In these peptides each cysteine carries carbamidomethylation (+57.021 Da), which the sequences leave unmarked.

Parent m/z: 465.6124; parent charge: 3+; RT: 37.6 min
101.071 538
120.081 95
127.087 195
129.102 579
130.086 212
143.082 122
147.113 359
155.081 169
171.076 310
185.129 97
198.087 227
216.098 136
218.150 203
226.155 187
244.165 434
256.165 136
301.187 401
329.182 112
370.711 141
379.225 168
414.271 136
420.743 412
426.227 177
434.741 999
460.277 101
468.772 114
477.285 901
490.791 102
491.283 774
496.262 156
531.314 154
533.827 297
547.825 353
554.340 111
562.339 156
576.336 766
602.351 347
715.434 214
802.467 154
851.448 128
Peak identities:
101.071,Imm-Q
127.087,GP-CO internal
129.102,y_1-H2O+
130.086,y_1-NH3+
147.113,y_1+
155.081,GP internal
226.155,y_2-H2O+
244.165,y_2+
301.187,y_3+
370.711,b_6++
414.271,y_4+
426.227,b_7-NH3++
434.741,b_7++
491.283,b_8++
496.262,b_4-NH3+
547.825,b_9++
576.336,b_10++
851.448,b_7-NH3+
Assignment: RARELNQLLGPK (confident)
PTMs: none
Calculated monoisotopic mass: 1393.8154 Da
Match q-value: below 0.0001
Protein: N-acyl-aromatic-L-amino acid amidohydrolase (carboxylate-forming) (Acy3, Q91XE4)
Position in protein: 92-103
Taxon: Mus musculus
Residues the ladder does not order: R1-N6

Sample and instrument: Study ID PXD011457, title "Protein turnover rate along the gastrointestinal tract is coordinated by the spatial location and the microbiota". Organism of origin: Mus musculus. Experimental condition: fraction: SAX fraction pH 11. Protein cleavage by trypsin. Fragmentation mode: HCD.